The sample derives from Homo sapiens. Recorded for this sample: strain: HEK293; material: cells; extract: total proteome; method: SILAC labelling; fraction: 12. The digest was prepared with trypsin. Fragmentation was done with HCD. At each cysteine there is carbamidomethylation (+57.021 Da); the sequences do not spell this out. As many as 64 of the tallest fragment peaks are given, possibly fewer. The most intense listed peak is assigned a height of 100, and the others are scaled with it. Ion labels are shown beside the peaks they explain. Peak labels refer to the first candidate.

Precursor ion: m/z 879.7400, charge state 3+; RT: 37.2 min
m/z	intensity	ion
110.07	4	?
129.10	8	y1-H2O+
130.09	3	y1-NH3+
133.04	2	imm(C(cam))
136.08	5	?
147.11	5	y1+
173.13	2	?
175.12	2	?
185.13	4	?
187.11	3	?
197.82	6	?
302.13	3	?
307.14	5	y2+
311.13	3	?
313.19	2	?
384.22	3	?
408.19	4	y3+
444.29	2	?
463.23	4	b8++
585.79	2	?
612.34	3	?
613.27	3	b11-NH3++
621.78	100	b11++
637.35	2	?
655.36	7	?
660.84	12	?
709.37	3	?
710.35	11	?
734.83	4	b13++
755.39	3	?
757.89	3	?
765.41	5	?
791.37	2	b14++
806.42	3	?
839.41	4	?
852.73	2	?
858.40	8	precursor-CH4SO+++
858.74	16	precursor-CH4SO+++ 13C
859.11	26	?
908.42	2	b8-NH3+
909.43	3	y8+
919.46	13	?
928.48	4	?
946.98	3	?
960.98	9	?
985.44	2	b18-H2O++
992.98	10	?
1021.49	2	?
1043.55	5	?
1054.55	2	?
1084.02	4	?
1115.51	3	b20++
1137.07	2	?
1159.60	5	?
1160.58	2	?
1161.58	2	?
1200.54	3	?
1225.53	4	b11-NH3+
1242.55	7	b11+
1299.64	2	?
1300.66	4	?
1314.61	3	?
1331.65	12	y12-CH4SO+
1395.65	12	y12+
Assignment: RRPGEAEEMADPELM[Oxidation]ASTLETCK (confidence 90%)
Modified residues: oxidation on M15; Elemental formula: C106H177N31O41S3; Calculated monoisotopic mass: 2636.1880 Da; Protein match: Nucleolar pre-ribosomal-associated protein 1 (URB1, O60287); Position in protein: 2034-2056; Organism: Homo sapiens; Observed mass: 2636.198 Da